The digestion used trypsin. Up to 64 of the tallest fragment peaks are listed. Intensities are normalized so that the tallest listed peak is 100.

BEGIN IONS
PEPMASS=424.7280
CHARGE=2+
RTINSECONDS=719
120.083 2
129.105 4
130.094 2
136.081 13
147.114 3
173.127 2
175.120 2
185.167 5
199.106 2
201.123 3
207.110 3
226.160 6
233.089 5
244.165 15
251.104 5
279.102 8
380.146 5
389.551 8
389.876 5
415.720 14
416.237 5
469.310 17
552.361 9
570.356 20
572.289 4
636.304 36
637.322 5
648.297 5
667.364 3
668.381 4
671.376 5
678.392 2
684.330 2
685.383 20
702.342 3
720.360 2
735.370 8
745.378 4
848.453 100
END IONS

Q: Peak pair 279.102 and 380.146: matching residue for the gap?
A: They sit 101.044 apart, and that matches threonine (T) (residue mass 101.048).

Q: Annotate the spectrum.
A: 147.114 -> y(1) +K, 244.165 -> y(2) +P, 469.310 -> y(4) +PK, 570.356 -> y(5) +T, 685.383 -> y(6) +D, 279.102 -> b(2) +YD, 380.146 -> b(3) +T, 702.342 -> b(6) +PKP, 552.361 -> y(5)-H2O, 667.364 -> y(6)-H2O, 684.330 -> b(6)-H2O, 251.104 -> a(2), 415.720 -> prec-H2O^2+, 848.453 -> prec

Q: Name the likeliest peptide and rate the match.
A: YDTPKPK (firm, 98%)

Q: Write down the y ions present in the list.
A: y1, y2, y4, y5 and y6.

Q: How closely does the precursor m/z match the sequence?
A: Against the calculated m/z of 424.7293, the error is -3.0 ppm.

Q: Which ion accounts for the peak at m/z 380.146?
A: m/z: 380.146 | Ion: b(3) | Description: the first 3 residues (YDT), charge 1+

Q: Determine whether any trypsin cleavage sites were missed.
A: No site was missed.